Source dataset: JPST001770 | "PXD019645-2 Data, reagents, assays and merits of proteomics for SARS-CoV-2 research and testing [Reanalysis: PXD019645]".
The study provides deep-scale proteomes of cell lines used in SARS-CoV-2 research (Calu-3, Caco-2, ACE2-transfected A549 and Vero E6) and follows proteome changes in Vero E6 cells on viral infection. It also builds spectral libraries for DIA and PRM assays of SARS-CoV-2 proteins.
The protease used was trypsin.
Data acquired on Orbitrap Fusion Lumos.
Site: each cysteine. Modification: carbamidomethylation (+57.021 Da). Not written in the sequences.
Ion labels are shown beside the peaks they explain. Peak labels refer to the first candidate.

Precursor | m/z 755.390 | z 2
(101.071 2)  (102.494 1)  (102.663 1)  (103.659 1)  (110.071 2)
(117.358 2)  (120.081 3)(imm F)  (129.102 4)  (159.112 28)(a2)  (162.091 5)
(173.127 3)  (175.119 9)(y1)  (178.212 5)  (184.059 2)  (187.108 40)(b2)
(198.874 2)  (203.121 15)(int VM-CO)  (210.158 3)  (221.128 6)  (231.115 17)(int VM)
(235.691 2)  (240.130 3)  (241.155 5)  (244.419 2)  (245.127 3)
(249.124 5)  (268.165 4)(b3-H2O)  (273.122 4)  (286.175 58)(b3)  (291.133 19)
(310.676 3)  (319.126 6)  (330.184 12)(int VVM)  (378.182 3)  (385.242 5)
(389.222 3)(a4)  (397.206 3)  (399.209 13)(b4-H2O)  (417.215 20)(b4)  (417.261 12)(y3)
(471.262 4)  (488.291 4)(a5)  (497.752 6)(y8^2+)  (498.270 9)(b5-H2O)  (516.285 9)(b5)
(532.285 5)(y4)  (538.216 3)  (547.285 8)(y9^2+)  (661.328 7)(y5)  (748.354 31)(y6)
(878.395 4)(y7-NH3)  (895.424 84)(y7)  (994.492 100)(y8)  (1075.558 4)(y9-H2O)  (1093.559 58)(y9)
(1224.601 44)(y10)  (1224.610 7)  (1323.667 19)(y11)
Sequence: SVVMVVFSEDKNR
Probability correct: 0.99
PTMs: none | Cleavages seen: 10 of 12 | Measured neutral mass: 1508.765 Da